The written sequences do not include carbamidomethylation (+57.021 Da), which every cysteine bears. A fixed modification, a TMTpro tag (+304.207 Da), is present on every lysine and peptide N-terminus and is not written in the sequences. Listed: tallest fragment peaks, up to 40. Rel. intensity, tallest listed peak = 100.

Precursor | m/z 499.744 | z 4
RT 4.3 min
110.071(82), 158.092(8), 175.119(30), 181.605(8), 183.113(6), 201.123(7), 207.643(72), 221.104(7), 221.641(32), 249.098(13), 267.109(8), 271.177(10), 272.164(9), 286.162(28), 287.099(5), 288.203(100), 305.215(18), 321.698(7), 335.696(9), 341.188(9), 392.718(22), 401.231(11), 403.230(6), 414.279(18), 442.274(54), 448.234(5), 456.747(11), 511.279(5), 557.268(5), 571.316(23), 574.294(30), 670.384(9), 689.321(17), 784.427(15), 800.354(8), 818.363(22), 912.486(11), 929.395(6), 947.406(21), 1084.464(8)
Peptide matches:
* HEVNQHEEDGNDLR	high, 99%
Molecular formula: C75[13C]7H127N25[15N]2O31 | Bond coverage: 12 of 13 | Precursor neutral mass: 1994.947 Da | Order not fixed by the main ion series: G10-N11
Fragment matches: {"y(1)": 175.12, "y(2)": 288.20, "y(3)": 403.23, "y(5)": 574.29, "y(6)": 689.32, "y(7)": 818.36, "y(8)": 947.41, "y(9)": 1084.46, "b(1)": 442.27, "b(1) 2+": 221.64, "b(2)": 571.32, "b(2) 2+": 286.16, "b(3)": 670.38, "b(3) 2+": 335.70, "b(4)": 784.43, "b(4) 2+": 392.72, "b(5)": 912.49, "b(5) 2+": 456.75, "y(1)-NH3": 158.09, "y(2)-NH3": 271.18, "y(5)-NH3": 557.27, "y(7)-H2O": 800.35, "y(8)-H2O": 929.40, "b(5)-NH3 2+": 448.23, "a(1)": 414.28, "internal HE-H2O": 249.10, "internal HE": 267.11, "internal DGN": 287.10, "imm. H": 110.07, "whole tag": 305.22}

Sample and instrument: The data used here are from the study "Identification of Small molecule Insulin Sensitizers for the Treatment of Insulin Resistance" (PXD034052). The biological material was derived from Mus musculus. Experimental condition: multiplex: pooled TMTpro-16plex channels of mixed experimental conditions. The enzyme used for digestion was trypsin. Instrument = Orbitrap Eclipse; fragmentation = HCD.